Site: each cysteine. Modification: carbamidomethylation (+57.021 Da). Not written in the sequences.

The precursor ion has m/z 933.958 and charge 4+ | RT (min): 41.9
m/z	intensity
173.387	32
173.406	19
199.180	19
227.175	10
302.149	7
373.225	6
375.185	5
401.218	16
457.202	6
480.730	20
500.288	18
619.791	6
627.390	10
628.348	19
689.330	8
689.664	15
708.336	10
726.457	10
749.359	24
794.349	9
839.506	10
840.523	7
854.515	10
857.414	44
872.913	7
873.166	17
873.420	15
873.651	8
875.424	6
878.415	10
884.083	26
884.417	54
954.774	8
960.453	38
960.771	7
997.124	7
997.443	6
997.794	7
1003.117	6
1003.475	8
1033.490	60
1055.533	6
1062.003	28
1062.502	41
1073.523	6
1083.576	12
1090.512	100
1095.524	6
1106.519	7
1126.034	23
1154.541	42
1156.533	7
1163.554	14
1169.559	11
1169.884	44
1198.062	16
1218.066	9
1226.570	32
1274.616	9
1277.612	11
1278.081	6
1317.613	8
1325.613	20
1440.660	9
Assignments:
mz,ion
749.359,y6
375.185,y6++
960.453,y8
480.730,y8++
1317.613,y11
1033.490,y17++
689.330,y17+++
1062.003,y18++
708.336,y18+++
1090.512,y19++
1126.034,y20++
1154.541,y21++
1198.062,y22++
1226.570,y23++
1325.613,y25++
884.083,y25+++
1003.117,y29+++
1169.559,y34+++
227.175,b2
627.390,b6
726.457,b7
854.515,b8
1083.576,b11
1055.533,y9-H2O
1218.066,y23-NH3++
199.180,a2
302.149,int PGF
401.218,int PGFV
500.288,int PGFVV
628.348,int PGFVVQ
689.664,y17+++ isotope
884.417,y25+++ isotope
1062.502,y18++ isotope
1169.884,y34+++ isotope
Candidates:
1) IIPGFVVQGGDPTGSGAGGPGYQFRDELPNPGEYQR - 90%
Formula: C166H246N46O53
Residues the ladder does not order: P3-V6, G9-D11, P12-T13, P20-R25, D26-L28, P29-N30, P31-R36

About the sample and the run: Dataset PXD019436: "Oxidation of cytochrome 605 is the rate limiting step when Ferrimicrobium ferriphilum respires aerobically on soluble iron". Taxonomy: Ferrimicrobium acidiphilum DSM 19497. Recorded for this sample: run type: fraction series; strain: DSM 19497; material: cells; fraction: basic reverse phase fraction 02. Digestion was done with trypsin. The fragmentation method was HCD, and the measurements were made on Orbitrap Fusion.